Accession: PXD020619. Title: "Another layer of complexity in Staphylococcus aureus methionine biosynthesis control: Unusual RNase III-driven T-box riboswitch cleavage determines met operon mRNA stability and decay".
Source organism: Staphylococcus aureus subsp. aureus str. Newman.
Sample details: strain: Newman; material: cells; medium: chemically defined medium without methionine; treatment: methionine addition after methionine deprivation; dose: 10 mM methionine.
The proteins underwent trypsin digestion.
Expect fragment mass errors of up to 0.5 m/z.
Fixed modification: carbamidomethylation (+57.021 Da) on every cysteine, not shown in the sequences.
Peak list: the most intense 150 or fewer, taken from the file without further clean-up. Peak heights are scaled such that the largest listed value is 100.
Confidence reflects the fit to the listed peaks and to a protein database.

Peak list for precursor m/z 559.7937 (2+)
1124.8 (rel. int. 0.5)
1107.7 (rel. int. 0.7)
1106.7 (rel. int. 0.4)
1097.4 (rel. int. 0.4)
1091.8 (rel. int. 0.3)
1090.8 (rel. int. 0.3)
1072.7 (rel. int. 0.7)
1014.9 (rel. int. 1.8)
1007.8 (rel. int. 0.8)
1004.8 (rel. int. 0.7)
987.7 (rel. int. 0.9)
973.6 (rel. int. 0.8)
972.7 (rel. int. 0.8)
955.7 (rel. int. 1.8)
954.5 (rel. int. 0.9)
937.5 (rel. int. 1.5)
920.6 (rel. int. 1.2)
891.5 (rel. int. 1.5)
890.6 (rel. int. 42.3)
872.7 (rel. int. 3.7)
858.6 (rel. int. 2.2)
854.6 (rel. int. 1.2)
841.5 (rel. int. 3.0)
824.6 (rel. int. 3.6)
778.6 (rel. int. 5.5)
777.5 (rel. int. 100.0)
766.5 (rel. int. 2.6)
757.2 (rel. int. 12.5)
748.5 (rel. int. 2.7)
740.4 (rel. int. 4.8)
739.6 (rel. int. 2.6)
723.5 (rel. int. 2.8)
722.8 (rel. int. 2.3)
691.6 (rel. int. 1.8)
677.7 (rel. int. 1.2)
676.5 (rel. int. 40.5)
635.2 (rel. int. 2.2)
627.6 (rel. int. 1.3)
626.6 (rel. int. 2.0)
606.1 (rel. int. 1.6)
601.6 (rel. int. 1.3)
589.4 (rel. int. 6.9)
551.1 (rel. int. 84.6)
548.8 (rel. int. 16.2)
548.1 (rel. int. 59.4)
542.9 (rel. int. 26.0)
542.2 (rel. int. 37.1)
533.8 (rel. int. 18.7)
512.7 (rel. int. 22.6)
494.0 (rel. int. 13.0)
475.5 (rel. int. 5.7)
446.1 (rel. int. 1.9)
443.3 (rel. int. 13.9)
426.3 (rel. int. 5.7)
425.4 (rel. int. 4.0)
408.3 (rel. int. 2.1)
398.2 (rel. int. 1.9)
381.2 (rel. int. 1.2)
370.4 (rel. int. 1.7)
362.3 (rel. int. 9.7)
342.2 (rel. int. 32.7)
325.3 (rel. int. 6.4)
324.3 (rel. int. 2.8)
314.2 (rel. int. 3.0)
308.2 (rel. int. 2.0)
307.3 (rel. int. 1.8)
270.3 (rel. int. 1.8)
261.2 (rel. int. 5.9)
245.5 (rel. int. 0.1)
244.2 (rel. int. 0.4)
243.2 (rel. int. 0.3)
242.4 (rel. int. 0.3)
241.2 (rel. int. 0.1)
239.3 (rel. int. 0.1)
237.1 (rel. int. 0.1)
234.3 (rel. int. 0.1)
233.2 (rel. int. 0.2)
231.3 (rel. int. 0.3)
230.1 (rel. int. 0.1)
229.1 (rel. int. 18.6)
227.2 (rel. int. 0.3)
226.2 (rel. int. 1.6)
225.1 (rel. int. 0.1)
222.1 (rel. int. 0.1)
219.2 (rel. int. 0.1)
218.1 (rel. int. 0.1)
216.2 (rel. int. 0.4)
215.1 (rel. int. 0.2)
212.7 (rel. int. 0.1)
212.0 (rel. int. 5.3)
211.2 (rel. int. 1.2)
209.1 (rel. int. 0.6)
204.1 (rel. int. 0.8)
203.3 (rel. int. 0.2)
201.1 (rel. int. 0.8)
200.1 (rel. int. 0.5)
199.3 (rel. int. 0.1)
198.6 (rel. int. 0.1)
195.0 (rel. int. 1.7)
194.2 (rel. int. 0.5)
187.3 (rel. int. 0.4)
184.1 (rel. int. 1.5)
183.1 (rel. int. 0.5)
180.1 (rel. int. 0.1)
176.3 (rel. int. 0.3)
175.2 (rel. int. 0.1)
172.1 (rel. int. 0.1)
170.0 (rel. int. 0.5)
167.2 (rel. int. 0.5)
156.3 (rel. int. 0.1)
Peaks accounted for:
m/z 777.5: y7
m/z 551.1: p-H2O 2+
m/z 890.6: y8
m/z 676.5: y6
m/z 342.2: b3
m/z 229.1: b2
m/z 443.3: b4
m/z 494.0: y9-H2O 2+
m/z 757.2: b7
m/z 362.3: y3
m/z 589.4: y5
m/z 325.3: b3-NH3
m/z 261.2: y2
m/z 475.5: y4
m/z 426.3: b4-NH3
m/z 778.6: y7 iso1
m/z 212.0: b2-NH3
m/z 740.4: b7-NH3
m/z 425.4: b4-H2O
m/z 872.7: y8-H2O
m/z 841.5: b8-NH3
m/z 314.2: a3
m/z 324.3: b3-H2O
m/z 739.6: b7-H2O
m/z 858.6: b8
m/z 891.5: y8 iso1
m/z 677.7: y6 iso1
Putative peptide: NNLTSNLTNK 0.99
Calculated monoisotopic mass: 1117.5728 Da
Backbone bonds with an ion: 7 of 9
Protein: Uncharacterized protein (NWMN_0948, A0A0H3KFN5)
Species: Staphylococcus aureus
Measured neutral mass: 1117.573 Da
Stretches of unproven order: N9-K10